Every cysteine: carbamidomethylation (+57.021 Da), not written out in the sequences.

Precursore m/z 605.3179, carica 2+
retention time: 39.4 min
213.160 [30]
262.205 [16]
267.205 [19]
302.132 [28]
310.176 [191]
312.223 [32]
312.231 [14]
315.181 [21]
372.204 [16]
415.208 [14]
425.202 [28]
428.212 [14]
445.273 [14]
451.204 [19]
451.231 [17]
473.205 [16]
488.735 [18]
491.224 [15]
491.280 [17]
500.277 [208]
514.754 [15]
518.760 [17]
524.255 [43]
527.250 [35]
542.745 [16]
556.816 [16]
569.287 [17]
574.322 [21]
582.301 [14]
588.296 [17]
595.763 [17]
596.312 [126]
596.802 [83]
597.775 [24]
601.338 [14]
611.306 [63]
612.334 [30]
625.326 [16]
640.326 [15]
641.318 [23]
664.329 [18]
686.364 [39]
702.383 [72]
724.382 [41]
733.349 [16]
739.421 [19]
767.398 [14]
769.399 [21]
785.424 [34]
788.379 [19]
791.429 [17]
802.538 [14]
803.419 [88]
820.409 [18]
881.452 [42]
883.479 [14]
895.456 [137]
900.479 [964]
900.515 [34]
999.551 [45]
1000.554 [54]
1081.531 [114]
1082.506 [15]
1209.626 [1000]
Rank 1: KWGNISVDYK
Confidence in the match: confident
Modifications: none
Molecular formula: C56H84N14O16
Calculated monoisotopic mass: 1208.6190 Da
Bond coverage: 8 of 9
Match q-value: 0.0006
Species: Flavobacterium johnsoniae
Measured neutral mass: 1208.621 Da
Matched peaks:
- 302.132: int(SVD)
- 310.176: y2
- 315.181: b2
- 372.204: b3
- 425.202: y3
- 582.301: b5-NH3
- 596.312: prec-H2O++
- 596.802: prec-NH3++
- 611.306: y5
- 686.364: b6
- 724.382: y6
- 785.424: b7
- 820.409: y7-H2O
- 895.456: y8
- 1081.531: y9
- 1209.626: prec

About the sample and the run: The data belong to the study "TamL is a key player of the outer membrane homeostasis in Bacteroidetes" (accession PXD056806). The sample originates from Flavobacterium johnsoniae. Peptides were generated by digestion with trypsin. What were the spectra measured on? timsTOF Pro.